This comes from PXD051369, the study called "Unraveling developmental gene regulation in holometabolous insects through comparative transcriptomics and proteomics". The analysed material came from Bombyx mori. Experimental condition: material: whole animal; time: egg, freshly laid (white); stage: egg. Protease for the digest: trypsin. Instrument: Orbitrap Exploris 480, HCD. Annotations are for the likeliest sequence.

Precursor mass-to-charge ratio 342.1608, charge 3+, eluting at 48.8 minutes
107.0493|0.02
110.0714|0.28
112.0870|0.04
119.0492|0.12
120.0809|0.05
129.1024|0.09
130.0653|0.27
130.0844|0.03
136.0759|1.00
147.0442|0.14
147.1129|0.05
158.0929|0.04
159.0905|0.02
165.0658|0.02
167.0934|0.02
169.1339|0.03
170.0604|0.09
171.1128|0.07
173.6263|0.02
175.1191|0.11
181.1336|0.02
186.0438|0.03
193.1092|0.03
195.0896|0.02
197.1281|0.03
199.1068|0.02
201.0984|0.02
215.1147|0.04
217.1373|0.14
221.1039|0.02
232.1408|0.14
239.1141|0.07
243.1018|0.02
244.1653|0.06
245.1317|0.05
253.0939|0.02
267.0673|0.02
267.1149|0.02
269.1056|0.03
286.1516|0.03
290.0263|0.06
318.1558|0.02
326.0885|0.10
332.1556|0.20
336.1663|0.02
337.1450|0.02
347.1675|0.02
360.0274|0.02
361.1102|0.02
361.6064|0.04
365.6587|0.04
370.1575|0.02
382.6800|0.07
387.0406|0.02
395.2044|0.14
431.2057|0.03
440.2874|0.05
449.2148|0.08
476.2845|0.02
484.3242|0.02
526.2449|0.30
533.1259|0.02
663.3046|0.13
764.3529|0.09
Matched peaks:
175.1191 y1 +R
232.1408 y2 +G
395.2044 y3 +Y
526.2449 y4 +M
663.3046 y5 +H
332.1556 y5²⁺
764.3529 y6 +T
382.6800 y6²⁺
431.2057 y7²⁺ +P
158.0929 y1-NH3
215.1147 y2-NH3
171.1128 int(PT-CO)
199.1068 int(PT)
221.1039 int(TH-H2O)
239.1141 int(TH)
269.1056 int(HM)
318.1558 int(PTH-H2O)
336.1663 int(PTH)
370.1575 int(THM)
110.0714 imm(H)
112.0870 imm(R-NH3)
136.0759 imm(Y)
Match: YPTHMYGR [very high]
Modifications: none; Formula: C46H65N13O12S; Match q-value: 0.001; Observed mass: 1023.461 Da; Cleavage: one end was not made by the enzyme